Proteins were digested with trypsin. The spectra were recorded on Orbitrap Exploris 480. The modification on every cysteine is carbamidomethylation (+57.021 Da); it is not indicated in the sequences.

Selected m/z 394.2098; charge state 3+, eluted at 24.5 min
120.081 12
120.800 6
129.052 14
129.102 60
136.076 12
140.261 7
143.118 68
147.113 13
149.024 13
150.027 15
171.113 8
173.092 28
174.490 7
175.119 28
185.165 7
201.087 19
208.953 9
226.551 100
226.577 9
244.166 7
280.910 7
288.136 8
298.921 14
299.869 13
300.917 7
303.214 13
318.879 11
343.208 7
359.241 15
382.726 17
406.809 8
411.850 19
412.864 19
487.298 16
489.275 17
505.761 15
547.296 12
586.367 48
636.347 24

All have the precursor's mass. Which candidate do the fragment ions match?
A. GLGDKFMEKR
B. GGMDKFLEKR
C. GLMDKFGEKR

The answer is C.

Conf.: firm, 99%
Interpreted peaks:
120.081,imm(F)
143.118,a2
171.113,b2
175.119,y1
303.214,y2
382.726,y6²⁺
489.275,y4
505.761,y8²⁺
636.347,y5